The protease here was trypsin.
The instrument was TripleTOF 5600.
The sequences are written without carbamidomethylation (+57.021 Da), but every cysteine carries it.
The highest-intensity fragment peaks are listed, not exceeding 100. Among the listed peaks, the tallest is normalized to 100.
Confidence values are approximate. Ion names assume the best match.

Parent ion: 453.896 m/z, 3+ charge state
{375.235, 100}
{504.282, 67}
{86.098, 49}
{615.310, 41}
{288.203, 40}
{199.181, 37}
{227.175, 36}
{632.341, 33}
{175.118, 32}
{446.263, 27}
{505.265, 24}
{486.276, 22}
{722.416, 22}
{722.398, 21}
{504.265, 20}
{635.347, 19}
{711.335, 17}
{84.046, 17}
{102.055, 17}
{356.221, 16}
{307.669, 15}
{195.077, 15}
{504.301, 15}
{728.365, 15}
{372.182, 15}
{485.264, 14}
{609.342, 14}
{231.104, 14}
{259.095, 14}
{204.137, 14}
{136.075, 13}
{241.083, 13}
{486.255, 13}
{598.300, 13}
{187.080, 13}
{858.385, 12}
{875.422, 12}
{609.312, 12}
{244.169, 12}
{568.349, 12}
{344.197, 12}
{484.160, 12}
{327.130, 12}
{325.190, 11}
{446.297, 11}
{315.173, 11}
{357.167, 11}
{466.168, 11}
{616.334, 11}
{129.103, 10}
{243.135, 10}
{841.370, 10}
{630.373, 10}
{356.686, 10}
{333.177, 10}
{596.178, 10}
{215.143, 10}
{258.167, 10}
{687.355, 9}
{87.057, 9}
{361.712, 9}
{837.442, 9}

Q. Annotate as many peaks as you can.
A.
| m/z | ion |
|---|---|
| 175.118 | y1 |
| 288.203 | y2 |
| 375.235 | y3 |
| 504.282 | y4 |
| 632.341 | y5 |
| 875.422 | y7 |
| 227.175 | b2 |
| 356.221 | b3 |
| 485.264 | b4 |
| 486.276 | y4-H2O |
| 615.310 | y5-NH3 |
| 307.669 | y5-H2O++ |
| 728.365 | y6-H2O |
| 858.385 | y7-NH3 |
| 199.181 | a2 |
| 241.083 | int(EE-H2O) |
| 243.135 | int(LE) |
| 259.095 | int(EE) |
| 86.098 | immonium L/I |
| 87.057 | immonium N |
| 102.055 | immonium E |

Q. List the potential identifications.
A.
  LLEEENQESLR (very strong, 99%)